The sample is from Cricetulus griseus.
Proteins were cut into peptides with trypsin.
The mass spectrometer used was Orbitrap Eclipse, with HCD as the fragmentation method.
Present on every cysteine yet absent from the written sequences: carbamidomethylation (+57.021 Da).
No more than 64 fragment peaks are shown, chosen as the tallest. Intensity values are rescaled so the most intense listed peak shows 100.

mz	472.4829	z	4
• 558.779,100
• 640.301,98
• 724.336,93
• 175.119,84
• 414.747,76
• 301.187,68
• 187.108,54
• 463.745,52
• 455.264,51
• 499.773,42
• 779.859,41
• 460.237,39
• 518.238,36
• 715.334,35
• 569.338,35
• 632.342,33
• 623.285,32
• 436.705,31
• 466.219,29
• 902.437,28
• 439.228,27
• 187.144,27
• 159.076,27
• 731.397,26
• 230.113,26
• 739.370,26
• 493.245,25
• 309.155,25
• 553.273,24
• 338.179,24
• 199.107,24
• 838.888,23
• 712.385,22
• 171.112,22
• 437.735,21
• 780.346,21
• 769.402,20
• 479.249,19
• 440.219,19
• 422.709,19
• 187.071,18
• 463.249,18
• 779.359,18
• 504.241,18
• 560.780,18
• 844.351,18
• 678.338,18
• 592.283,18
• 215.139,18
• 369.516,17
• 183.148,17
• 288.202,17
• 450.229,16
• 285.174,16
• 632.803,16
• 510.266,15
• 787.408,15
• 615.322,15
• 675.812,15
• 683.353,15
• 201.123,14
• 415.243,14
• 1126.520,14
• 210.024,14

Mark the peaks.
175.119: y1
183.148: a2
338.179: y2
439.228: y3
493.245: b9++
553.273: y4
623.285: y5-NH3
640.301: y5
675.812: y11++
715.334: y12-H2O++
724.336: y12++
739.370: y6
779.359: y13-H2O++
779.859: y13-NH3++
838.888: y14++
902.437: y7
1126.520: y9

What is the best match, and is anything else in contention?
LPTQPSHSHYVSNTYR, confident